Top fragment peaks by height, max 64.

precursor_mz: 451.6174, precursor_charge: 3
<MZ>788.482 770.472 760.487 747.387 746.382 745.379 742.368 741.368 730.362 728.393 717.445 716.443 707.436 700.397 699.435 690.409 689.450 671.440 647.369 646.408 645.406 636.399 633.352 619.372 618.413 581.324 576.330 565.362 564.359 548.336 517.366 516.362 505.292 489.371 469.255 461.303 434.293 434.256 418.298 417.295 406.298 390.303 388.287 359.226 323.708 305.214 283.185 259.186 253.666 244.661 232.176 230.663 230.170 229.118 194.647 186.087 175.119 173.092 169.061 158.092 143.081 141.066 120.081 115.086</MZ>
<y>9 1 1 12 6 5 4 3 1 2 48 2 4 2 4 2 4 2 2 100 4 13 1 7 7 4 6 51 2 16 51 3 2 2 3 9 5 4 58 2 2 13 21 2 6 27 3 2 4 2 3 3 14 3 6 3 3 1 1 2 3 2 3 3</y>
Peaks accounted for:
internal-AA-CO 115.09
internal-AA 143.08
internal-AN-CO 158.09
internal-AN 186.09
internal-VE 229.12
y2 2+ 283.19
tag ion 305.21
a1 390.30
b1 418.30
y1-NH3 434.29
a2 489.37
b2 517.37
y2-NH3 548.34
y2 565.36
a3 618.41
y3-NH3 619.37
y3 636.40
b3 646.41
a4 689.45
y4-NH3 690.41
b4-H2O 699.44
y4 707.44
b4 717.45
a5 760.49
b5-H2O 770.47
b5 788.48
Peptide: (+304.21)-IVEAANK(+304.21), probability 98%
Modified residues: a TMTpro tag on the N-terminus and a TMTpro tag on K7
Chemical formula: C48[13C]14H107N11[15N]4O17
Precursor error: -1.2 ppm
Organism: Homo sapiens
Residues whose order the peaks leave open: N6-K7

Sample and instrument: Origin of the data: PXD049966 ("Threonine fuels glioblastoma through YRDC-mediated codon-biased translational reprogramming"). The sample was sourced from Homo sapiens. Sample conditions: strain: GSC456; material: glioblastoma stem cells; health: glioblastoma; fraction: 04. Peptides were produced with trypsin as the protease. Acquisition details: instrument Orbitrap Fusion Lumos, fragmentation HCD.